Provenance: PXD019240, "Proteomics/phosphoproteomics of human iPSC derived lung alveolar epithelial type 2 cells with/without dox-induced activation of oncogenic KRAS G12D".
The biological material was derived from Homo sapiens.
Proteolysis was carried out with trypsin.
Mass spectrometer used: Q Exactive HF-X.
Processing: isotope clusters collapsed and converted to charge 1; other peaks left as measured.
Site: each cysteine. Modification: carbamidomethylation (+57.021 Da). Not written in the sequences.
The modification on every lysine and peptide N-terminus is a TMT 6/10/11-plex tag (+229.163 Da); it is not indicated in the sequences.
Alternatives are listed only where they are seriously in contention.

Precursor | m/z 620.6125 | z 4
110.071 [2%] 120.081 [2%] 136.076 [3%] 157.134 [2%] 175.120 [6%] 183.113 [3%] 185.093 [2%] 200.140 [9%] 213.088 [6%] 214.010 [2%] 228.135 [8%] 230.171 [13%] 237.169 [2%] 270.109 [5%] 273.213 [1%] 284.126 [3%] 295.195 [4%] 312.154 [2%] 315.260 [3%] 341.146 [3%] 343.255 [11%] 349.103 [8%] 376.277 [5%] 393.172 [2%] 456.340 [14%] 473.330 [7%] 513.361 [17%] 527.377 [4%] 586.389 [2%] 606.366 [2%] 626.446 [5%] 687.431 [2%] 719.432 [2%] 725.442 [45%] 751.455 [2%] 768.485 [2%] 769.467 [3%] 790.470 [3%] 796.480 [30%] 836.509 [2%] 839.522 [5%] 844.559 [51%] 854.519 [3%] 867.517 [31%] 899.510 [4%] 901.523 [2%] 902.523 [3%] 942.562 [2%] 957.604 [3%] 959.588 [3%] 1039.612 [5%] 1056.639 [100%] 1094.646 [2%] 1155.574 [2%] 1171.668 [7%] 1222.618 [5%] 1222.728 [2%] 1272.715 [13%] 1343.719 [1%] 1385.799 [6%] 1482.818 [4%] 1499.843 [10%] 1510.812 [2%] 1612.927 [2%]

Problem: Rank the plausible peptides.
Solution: LLGPDAAINLTDPDGALAKR
Confidence: 99%
Lower-ranked matches: -

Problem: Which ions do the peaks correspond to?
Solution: 175.120 = y1; 185.093 = int PD-CO; 200.140 = int IN-CO; 213.088 = int PD; 228.135 = int IN; 230.171 = tag ion; 270.109 = int GPD; 284.126 = int PDA; 315.260 = a1; 341.146 = int GPDA; 343.255 = b1; 456.340 = b2; 513.361 = b3; 586.389 = y3-NH3; 725.442 = b5; 768.485 = a6; 796.480 = b6; 839.522 = a7; 844.559 = y6; 867.517 = b7; 942.562 = y7-NH3; 959.588 = y7; 1039.612 = y8-NH3; 1056.639 = y8; 1094.646 = b9; 1171.668 = y9; 1272.715 = y10; 1385.799 = y11; 1482.818 = y12-NH3; 1499.843 = y12; 1612.927 = y13

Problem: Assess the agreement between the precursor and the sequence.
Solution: Theory gives m/z 620.6126; the error is then -0.1 ppm.

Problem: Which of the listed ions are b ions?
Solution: b1, b2, b3, b5, b6, b7 and b9.

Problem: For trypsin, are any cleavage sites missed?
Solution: 1 missed: after K19.